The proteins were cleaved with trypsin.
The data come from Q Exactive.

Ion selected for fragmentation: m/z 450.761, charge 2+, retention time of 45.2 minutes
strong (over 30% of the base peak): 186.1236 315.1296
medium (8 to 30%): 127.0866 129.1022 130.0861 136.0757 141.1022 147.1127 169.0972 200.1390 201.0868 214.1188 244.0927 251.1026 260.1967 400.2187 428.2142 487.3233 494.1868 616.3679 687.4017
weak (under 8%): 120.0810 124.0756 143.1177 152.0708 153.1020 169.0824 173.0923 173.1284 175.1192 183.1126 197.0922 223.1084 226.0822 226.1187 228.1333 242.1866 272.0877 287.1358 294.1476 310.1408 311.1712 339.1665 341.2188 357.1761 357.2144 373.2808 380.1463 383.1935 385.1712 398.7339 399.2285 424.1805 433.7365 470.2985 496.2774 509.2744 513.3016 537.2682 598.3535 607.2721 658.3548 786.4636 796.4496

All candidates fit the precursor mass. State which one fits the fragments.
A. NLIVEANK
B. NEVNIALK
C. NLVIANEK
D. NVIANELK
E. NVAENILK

NVAENILK, listed as E.

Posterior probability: 0.99
Fragment ions: 129.1022 [y1-H2O], 130.0861 [y1-NH3], 147.1127 [y1], 186.1236 [a2], 197.0922 [b2-NH3], 214.1188 [b2], 242.1866 [y2-H2O], 260.1967 [y2], 315.1296 [internal AEN], 339.1665 [internal ENI-H2O], 341.2188 [internal NIL], 357.1761 [internal ENI], 373.2808 [y3], 428.2142 [internal AENI], 470.2985 [y4-NH3], 487.3233 [y4], 598.3535 [y5-H2O], 616.3679 [y5], 687.4017 [y6], 786.4636 [y7]